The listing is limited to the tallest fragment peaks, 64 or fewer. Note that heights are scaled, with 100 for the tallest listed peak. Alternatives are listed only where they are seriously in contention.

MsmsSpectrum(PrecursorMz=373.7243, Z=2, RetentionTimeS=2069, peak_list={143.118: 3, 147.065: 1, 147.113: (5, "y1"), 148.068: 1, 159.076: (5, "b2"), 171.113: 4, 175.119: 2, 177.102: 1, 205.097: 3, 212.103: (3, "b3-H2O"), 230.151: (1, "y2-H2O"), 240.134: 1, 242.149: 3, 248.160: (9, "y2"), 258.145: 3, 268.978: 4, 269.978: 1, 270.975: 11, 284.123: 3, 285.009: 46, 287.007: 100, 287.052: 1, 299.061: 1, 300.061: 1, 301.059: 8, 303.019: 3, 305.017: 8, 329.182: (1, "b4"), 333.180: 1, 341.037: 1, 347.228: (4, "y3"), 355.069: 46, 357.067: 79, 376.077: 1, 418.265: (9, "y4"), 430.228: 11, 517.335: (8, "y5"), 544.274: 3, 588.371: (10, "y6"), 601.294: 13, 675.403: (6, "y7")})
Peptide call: ASAVAVTK
Reliability: strong, 90%
Mods: none
Chemical formula: C32H59N9O11
Calculated monoisotopic mass: 745.4334 Da
Share of listed intensity explained: 15%
Bond coverage: 7 of 7
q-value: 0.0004
Neutral mass: 745.434 Da
Order not fixed by the main ion series: none

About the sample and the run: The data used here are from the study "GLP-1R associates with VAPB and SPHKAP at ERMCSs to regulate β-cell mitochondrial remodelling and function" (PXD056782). The sample originates from Rattus norvegicus. Experimental condition: material: beta cell line (insulinoma cells); extract: anti-FLAG co-immunoprecipitate, on-bead tryptic digest. Enzyme: trypsin. MS2 spectra: HCD, acquired on Q Exactive.